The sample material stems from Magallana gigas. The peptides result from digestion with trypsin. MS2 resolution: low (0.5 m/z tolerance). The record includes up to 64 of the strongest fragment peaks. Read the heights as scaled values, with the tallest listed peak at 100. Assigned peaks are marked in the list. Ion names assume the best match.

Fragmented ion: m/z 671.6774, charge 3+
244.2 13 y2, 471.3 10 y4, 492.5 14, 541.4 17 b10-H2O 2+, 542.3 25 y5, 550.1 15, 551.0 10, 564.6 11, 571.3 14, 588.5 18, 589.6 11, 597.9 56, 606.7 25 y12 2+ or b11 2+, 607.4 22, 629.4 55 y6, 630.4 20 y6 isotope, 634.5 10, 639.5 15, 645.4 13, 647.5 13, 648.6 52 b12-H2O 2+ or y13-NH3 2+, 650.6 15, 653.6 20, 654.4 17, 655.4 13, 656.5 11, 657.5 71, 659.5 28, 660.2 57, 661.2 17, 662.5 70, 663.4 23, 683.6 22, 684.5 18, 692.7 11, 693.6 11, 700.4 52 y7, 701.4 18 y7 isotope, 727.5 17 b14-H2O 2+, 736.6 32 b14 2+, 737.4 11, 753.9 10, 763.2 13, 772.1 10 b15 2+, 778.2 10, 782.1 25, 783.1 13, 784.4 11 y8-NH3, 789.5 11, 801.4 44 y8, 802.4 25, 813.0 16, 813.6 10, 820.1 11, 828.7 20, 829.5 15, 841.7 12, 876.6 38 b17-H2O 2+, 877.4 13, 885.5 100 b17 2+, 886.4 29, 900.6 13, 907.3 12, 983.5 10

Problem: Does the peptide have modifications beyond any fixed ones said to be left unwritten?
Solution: The answer is no.

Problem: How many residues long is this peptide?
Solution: 19 residues.

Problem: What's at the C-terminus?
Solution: Lysine [K].

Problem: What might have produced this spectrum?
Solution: TMAHMETPLSLTASANLPK
Confidence: near certain, 99%
Not ruled out: none found

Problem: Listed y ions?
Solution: y2, y4, y5, y6, y7 and y8.

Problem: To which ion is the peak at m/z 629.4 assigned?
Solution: The signal at m/z 629.4 is annotated y6: the last 6 residues (SANLPK), charge 1+.

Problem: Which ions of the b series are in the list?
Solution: b14, b15 and b17.

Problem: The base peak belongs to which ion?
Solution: m/z 885.5 represents b17 2+, namely the first 17 residues (TMAHMETPLSLTASANL), charge 2+.